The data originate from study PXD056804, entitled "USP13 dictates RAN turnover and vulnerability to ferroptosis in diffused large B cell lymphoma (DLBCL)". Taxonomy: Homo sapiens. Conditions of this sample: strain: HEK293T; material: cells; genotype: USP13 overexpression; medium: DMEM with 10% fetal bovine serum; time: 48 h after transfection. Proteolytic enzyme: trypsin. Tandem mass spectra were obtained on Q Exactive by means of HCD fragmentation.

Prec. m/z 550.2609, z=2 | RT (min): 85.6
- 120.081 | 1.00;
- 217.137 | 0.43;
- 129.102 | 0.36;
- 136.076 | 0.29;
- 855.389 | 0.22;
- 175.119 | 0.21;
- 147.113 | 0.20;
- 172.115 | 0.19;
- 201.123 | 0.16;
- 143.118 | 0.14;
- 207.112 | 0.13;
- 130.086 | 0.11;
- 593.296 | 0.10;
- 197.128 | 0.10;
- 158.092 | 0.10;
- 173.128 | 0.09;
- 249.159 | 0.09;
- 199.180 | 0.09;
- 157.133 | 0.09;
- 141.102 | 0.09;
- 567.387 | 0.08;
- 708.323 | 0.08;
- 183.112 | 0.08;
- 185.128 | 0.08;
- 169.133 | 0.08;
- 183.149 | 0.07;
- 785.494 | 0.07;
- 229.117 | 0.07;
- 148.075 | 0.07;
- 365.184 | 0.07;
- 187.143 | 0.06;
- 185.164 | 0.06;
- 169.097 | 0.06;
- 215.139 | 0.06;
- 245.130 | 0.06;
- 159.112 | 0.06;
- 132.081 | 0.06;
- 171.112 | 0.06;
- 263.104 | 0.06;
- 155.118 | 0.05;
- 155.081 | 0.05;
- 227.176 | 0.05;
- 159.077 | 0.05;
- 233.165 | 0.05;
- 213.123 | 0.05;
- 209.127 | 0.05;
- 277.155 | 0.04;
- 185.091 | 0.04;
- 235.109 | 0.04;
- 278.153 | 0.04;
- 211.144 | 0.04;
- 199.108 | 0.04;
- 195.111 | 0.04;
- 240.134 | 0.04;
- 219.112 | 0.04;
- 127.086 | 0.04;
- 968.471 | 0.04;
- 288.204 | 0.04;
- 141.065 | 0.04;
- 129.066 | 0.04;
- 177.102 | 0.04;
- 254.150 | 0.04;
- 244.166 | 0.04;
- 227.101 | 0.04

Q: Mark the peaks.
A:
immonium F: 120.08
a2: 217.14
y1-H2O: 129.10
y7: 855.39
y1: 147.11
y1-NH3: 130.09
y5: 593.30
y6: 708.32
y3: 365.18
b2: 245.13
y2: 278.15
y8: 968.47

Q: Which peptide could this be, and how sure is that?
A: MIFDVESMK
Estimated confidence: very high, 99%
Close rivals: -